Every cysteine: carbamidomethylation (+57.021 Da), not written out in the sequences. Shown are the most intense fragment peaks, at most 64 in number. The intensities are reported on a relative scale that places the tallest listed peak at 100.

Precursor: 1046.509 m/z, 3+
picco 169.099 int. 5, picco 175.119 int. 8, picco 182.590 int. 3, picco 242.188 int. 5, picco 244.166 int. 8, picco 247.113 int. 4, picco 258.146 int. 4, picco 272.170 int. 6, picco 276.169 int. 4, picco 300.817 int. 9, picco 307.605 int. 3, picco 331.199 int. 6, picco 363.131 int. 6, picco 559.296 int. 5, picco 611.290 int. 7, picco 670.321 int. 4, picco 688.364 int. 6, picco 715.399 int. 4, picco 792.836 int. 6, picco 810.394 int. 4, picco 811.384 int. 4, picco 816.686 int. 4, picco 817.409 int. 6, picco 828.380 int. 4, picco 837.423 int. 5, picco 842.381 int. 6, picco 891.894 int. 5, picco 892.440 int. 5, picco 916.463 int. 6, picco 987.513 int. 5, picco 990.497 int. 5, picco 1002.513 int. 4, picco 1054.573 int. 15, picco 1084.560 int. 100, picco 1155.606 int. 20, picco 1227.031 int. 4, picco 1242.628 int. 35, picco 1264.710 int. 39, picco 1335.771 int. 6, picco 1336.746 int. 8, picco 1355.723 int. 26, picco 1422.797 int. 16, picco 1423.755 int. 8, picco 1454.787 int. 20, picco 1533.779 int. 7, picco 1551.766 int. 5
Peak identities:
AP internal	169.099
y1+	175.119
b2+	242.188
y2+	272.170
y6+	688.364
b12++	792.836
y7+	817.409
b13++	842.381
b14++	891.894
y8+	916.463
y9+	987.513
y10+	1084.560
y11+	1155.606
y12+	1242.628
y13+	1355.723
y14+	1454.787
Top candidate: IKHPTYCYEM[+15.9949]NMVVLSAPAVESELSPR (prob. 0.55); IKHPTYCYEMNM[+15.9949]VVLSAPAVESELSPR (prob. 0.45)
Source protein: Murinoglobulin-1 (Mug1, Q03626); Species: Rattus norvegicus
Likely interfering peptide: VAENGAQSAPLPLEGVDISPK/2 at m/z 1046.55, with y2+ 244.166, y3+ 331.199, b7+ 670.321, y7+ 715.399, y10+ 1054.573, y12+ 1264.710

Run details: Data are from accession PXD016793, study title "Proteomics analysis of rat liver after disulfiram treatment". Sample source (organism): Rattus norvegicus. Conditions of this sample: strain: Sprague-Dawley; material: liver; treatment: disulfiram; dose: 100 mg/kg body weight; medium: standard diet; time: 12 weeks. Enzyme: trypsin. Fragmentation: HCD; instrument: Q Exactive.